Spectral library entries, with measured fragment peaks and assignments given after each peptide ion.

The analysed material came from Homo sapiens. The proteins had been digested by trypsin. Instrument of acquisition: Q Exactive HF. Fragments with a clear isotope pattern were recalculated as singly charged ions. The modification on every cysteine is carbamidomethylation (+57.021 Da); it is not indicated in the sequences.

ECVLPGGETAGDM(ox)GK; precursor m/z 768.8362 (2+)
(1035.440 100.0) "y11"
(389.148 41.0) "b3"
(971.442 38.8) "y11-CH4SO"
(290.080 30.2) "b2"
(371.138 29.3) "b3-H2O"
(298.139 18.1)
(272.070 17.6) "b2-H2O"
(1229.430 13.8)
(1100.388 12.0)
(120.081 11.9)
(1148.523 10.3) "y12"
(165.102 9.9)
(343.143 9.5)
(280.129 8.0)
(213.257 7.2)
(938.388 7.1) "y10"
(825.330 7.1)
(685.278 6.7)
(940.356 6.6)
(308.106 6.4)
(564.219 5.6)
(523.217 4.6) "y5"
(1017.430 4.4) "y11-H2O"
(711.288 4.3)
(175.119 4.2)
(695.302 4.0) "y7"
(129.066 3.8) "int(AG)"
(594.255 3.7) "y6"
(199.071 3.7)
(502.233 3.6) "b4"
(1084.524 3.3) "y12-CH4SO"
(217.097 2.7)
(450.176 2.7)
(881.366 2.6) "y9"
(262.086 2.6) "a2"
(102.055 2.6) "a1"
(252.134 2.6)
(351.169 2.6) "y3"
(874.391 2.5) "y10-CH4SO"
(244.075 2.5)
(1211.416 2.4)
(310.176 2.2)
(133.043 2.2) "immonium C(cam)"
(147.076 2.1)
(346.139 2.1)
(1247.591 2.0) "y13"
(260.106 1.9) "int(CV)"
(474.238 1.9) "a4"
(437.149 1.8)
(953.430 1.8)
(280.111 1.6)
(290.146 1.6)
(631.305 1.6) "y7-CH4SO"
(361.154 1.5) "a3"
(341.145 1.5) "int(PGGE)"
(923.459 1.5)
(373.190 1.4) "int(CVL)"
(907.346 1.2)
(191.118 1.2)
(450.112 1.2)
(1372.438 1.1)
(243.134 1.0)
(155.081 1.0) "int(PG)"
(112.087 1.0)
Est. probability: 99%

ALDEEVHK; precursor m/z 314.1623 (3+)
(157.133 100.0) "a2"
(756.352 66.7) "y6"
(623.314 50.7) "y5-H2O"
(217.082 45.5) "int(DE-CO)"
(512.283 37.8) "y4"
(110.072 36.2) "immonium H"
(284.171 34.8) "y2"
(114.092 27.4)
(641.325 26.0) "y5"
(147.113 23.3) "y1"
(266.161 22.9) "y2-H2O"
(245.077 22.5) "int(DE)"
(130.086 17.8) "y1-NH3"
(494.272 16.6) "y4-H2O"
(383.240 16.3) "y3"
(366.178 14.8) "int(EVH)"
(129.102 14.6) "y1-H2O"
(185.128 14.3) "b2"
(181.061 14.3)
(120.081 14.2)
(237.134 13.1) "int(VH)"
(102.055 12.1) "immonium E"
(201.123 10.9) "int(LD-CO)"
(156.077 10.8)
(229.118 10.7) "int(LD)"
(199.071 9.1)
(374.119 8.2) "int(DEE)"
(183.113 7.8)
(738.341 7.7) "y6-H2O"
(661.293 6.6)
(869.436 6.4) "y7"
(610.247 6.2)
(214.237 6.2)
(348.166 5.6) "int(EVH-H2O)"
(204.136 4.6)
(260.197 4.2)
(495.220 4.2) "int(EEVH)"
(628.257 4.0)
(477.209 3.9)
(651.310 3.7)
(175.119 3.5)
(116.071 3.5)
(232.140 3.1)
(370.166 2.9) "y6-NH3++"
(582.250 2.9)
(720.331 2.8)
(130.050 2.8)
(220.108 2.7)
(185.056 2.6)
(200.055 2.5)
(255.145 2.4)
(300.155 2.4) "b3"
(166.061 2.3)
(157.061 2.3)
(365.230 2.3) "y3-H2O"
(476.262 2.3)
(567.221 2.3)
(241.082 2.2)
(192.124 2.1) "y3++"
(128.071 2.0)
(317.153 2.0)
(247.640 1.9) "y4-H2O++"
(384.187 1.8)
(213.087 1.7)
Est. probability: 99%

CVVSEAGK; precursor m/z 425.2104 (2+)
(232.111 100.0) "a2"
(590.314 89.0) "y6"
(491.244 38.1) "y5"
(275.170 25.5) "y3"
(260.106 24.8) "b2"
(129.102 16.2) "y1-H2O"
(215.085 16.2)
(248.160 14.5)
(101.071 14.1) "int(AG-CO)"
(204.134 13.7) "y2"
(133.043 13.7) "a1"
(147.113 12.9) "y1"
(618.346 12.5)
(547.308 12.2)
(689.382 10.5) "y7"
(175.119 10.4)
(377.214 10.2)
(110.072 10.0)
(169.097 9.9)
(140.071 9.9)
(432.281 9.8)
(185.092 9.0)
(831.401 8.5)
(141.102 8.4)
(129.066 7.7) "int(AG)"
(214.276 7.1)
(399.150 7.1)
(821.400 7.0)
(130.086 6.8) "y1-NH3"
(187.090 6.5)
(593.289 5.6)
(186.124 5.1) "y2-H2O"
(849.419 4.8) "prec"
(214.101 4.8)
(213.087 4.5)
(404.214 4.4) "y4"
(572.308 4.3) "y6-H2O"
(187.108 3.9) "y2-NH3"
(238.119 3.4)
(706.374 3.3)
(298.140 3.1) "int(VSE-H2O)"
(386.203 3.1) "y4-H2O"
(387.187 2.9) "y4-NH3"
(438.173 2.8)
(187.071 2.7)
(479.733 2.7)
(214.289 2.7)
(161.038 2.6)
(230.150 2.6)
(217.082 2.5) "int(SE)"
(102.055 2.4) "immonium E"
(136.076 2.4)
(803.389 2.3)
(940.447 2.3)
(159.076 2.2)
(359.174 2.2) "b3"
(288.118 2.2) "int(SEA)"
(243.080 2.2)
(361.244 2.2)
(242.096 2.1) "b2-H2O"
(128.107 2.1)
(316.150 2.1) "int(VSE)"
(214.284 2.0)
(203.103 1.9)
Est. probability: 99%

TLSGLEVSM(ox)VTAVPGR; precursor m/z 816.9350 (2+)
(329.193 100.0) "y3"
(933.482 34.7) "y9"
(187.144 24.8) "a2"
(869.483 23.5) "y9-CH4SO"
(1161.592 20.4) "y11"
(1032.551 19.5) "y10"
(600.346 16.3) "y6"
(428.261 15.6) "y4"
(968.552 13.4) "y10-CH4SO"
(1097.595 12.7) "y11-CH4SO"
(215.139 11.6) "b2"
(1418.728 10.1) "y14"
(341.181 8.5) "b4-H2O"
(699.415 8.0) "y7"
(499.298 7.1) "y5"
(1354.729 7.1) "y14-CH4SO"
(583.308 6.5) "b6-H2O"
(175.119 6.0) "y1"
(846.450 5.7) "y8"
(359.192 5.3) "b4"
(682.377 4.7) "b7-H2O"
(387.187 4.4) "int(SGLE)"
(258.144 4.4) "int(LSG)"
(1267.699 4.4) "y13-CH4SO"
(444.281 4.1) "a5"
(1331.695 3.9) "y13"
(454.266 3.7) "b5-H2O"
(601.319 3.4) "b6"
(486.256 3.2)
(302.171 3.1) "b3"
(136.076 3.1)
(312.166 3.0) "y3-NH3"
(782.451 2.8) "y8-CH4SO"
(472.277 2.8) "b5"
(300.155 2.7) "int(GLE)"
(700.386 2.7) "b7"
(201.123 2.6) "int(LS)"
(243.134 2.6) "int(LE)"
(101.071 2.3)
(143.118 2.1) "int(GL-CO)"
(171.113 2.1) "int(GL)"
(169.086 2.1)
(470.225 2.0)
(468.245 1.8)
(565.297 1.8)
(283.201 1.8)
(605.296 1.7)
(426.270 1.7)
(284.160 1.7) "b3-H2O"
(255.206 1.6)
(488.235 1.6)
(102.055 1.6) "immonium E"
(232.140 1.6) "y2"
(123.081 1.5)
(120.081 1.5)
(197.128 1.5) "b2-H2O"
(807.928 1.4) "prec-H2O++"
(458.261 1.4)
(436.255 1.4)
(254.150 1.3) "int(VPG)"
(230.023 1.2)
(229.118 1.2) "int(EV)"
(173.128 1.2) "int(LS-CO)"
(973.465 1.2)
Est. probability: 99%

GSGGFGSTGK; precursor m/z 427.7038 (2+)
(710.346 100.0) "y8"
(449.235 81.1) "y5"
(596.303 56.0) "y6"
(117.066 49.6) "a2"
(145.061 48.1) "b2"
(120.081 44.3) "immonium F"
(653.325 43.0) "y7"
(836.388 33.5)
(136.076 30.9)
(129.102 25.5) "y1-H2O"
(305.181 21.6) "y3"
(184.072 18.9) "b3-H2O"
(204.134 18.1) "y2"
(127.050 14.2) "b2-H2O"
(392.213 14.2) "y4"
(139.050 13.8)
(242.150 13.8)
(147.113 12.0) "y1"
(249.098 11.5)
(719.325 9.8)
(110.072 9.7)
(130.086 8.2) "y1-NH3"
(252.109 8.1)
(259.103 8.1) "b4"
(431.224 8.1) "y5-H2O"
(175.119 7.8)
(177.102 7.7) "int(GF-CO)"
(214.499 6.6)
(692.336 6.6) "y8-H2O"
(272.171 6.3)
(305.669 5.7)
(241.093 5.6) "b4-H2O"
(102.055 5.5)
(442.241 5.4)
(415.174 5.3)
(340.179 5.3)
(294.148 5.1)
(205.097 5.0) "int(GF)"
(610.330 5.0)
(202.082 4.9) "b3"
(115.050 4.8) "int(GG)"
(213.098 4.7)
(226.118 4.7)
(569.248 4.6)
(396.189 4.5)
(119.049 4.5)
(348.166 4.2)
(186.124 3.9) "y2-H2O"
(221.103 3.8)
(247.107 3.8)
(515.330 3.7)
(378.177 3.6)
(538.229 3.4)
(228.098 3.4)
(156.077 3.4)
(230.149 3.3)
(235.082 3.3)
(405.174 3.2)
(388.161 3.2) "b5-H2O"
(446.224 3.2)
(674.325 3.1)
(506.239 3.1)
(147.044 3.1)
(158.092 3.1)
Est. probability: 99%

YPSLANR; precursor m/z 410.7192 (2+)
(657.368 100.0) "y6"
(560.315 73.4) "y5"
(136.076 46.3) "immonium Y"
(577.258 25.8)
(473.283 18.2) "y4"
(360.199 12.8) "y3"
(215.139 11.7)
(706.300 10.6)
(233.128 9.7) "a2"
(636.310 8.9)
(185.092 6.8) "int(PS)"
(707.347 6.6)
(175.119 6.5) "y1"
(157.134 6.4) "int(LA-CO)"
(261.123 6.0) "b2"
(120.081 4.5)
(147.044 4.1)
(570.300 4.0)
(262.151 3.9)
(185.128 3.6) "int(LA)"
(157.097 3.5) "int(PS-CO)"
(542.304 3.1) "y5-H2O"
(820.430 3.1) "prec"
(129.102 2.8)
(243.134 2.8)
(201.123 2.7) "int(SL)"
(173.128 2.5) "int(SL-CO)"
(450.246 2.3)
(215.461 2.0)
(495.257 1.9)
(391.193 1.8)
(565.274 1.8)
(320.182 1.8) "y6-H2O++"
(191.118 1.7)
(119.049 1.7)
(289.162 1.7) "y2"
(688.289 1.6)
(215.475 1.6)
(348.155 1.5) "b3"
(215.470 1.5)
(158.092 1.4) "y1-NH3"
(102.055 1.4)
(167.082 1.4) "int(PS-H2O)"
(272.135 1.4) "y2-NH3"
(343.172 1.4) "y3-NH3"
(692.409 1.3)
(543.289 1.2) "y5-NH3"
(639.357 1.2) "y6-H2O"
(181.097 1.1)
(147.113 1.0)
(185.165 1.0)
(326.146 1.0)
Est. probability: 99%